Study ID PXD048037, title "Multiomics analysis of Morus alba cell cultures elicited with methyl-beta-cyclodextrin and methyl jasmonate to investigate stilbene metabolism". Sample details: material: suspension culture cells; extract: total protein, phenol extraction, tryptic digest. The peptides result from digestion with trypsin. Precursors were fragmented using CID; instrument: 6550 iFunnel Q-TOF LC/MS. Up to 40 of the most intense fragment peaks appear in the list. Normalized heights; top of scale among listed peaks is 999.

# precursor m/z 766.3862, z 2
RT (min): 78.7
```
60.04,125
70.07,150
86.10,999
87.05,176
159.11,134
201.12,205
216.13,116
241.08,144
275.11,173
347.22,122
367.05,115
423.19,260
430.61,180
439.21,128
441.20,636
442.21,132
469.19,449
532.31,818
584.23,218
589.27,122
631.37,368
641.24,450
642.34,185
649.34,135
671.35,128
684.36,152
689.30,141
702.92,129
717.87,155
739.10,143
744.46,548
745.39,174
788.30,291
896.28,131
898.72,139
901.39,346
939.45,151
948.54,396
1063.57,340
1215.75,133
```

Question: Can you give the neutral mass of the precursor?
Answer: The expression (m/z − 1.00728) × 2 evaluates to 1530.758 Da.

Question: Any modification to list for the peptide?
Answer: Yes. Modification entry: cyclisation to pyroglutamate on the N-terminus.

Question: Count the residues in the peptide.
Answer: The peptide is 15 residues long.

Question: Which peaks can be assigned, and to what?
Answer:
mz,ion
347.22,y(3)
532.31,y(6)
631.37,y(7)
744.46,y(8)
948.54,y(10)
1063.57,y(11)
241.08,b(2)
469.19,b(4)
584.23,b(5)
641.24,b(6)
788.30,b(7)
901.39,b(8)
441.20,a(4)
201.12,int. SL
86.10,immonium L/I

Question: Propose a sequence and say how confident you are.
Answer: (-17.03)-QEDIDGFLVGGASLK
Confidence in the match: firm